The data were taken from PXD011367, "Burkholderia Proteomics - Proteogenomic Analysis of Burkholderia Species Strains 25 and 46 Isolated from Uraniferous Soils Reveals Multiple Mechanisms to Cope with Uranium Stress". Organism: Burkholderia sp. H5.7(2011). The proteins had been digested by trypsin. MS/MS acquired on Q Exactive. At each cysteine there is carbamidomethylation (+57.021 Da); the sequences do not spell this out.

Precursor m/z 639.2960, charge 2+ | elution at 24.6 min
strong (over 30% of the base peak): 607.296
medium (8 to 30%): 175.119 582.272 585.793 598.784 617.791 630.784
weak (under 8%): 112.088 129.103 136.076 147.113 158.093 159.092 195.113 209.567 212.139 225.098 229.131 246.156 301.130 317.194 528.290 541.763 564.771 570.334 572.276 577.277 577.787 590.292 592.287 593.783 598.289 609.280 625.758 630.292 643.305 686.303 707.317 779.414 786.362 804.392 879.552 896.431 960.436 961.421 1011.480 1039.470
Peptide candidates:
  (carb)-AWNRDQM(ox)AAR 0.90
Modified residues: carbamylation on the N-terminus and oxidation on M7; Molecular formula: C51H80N20O17S; Mass error: +3.4 ppm; Cleavages seen: 7 of 9; Measured neutral mass: 1276.577 Da
Fragment matches:
112.088 imm R-NH3
158.093 y1-NH3
159.092 imm W
175.119 y1
229.131 y2-NH3
246.156 y2
301.130 b2
317.194 y3
528.290 y5-CH4SO
582.272 y9^2
592.287 y5
607.296 parent-CH4SO^2
630.292 parent-H2O^2
630.784 parent-NH3^2
686.303 b5
707.317 y6
960.436 y8-NH3
1039.470 b9-CH4SO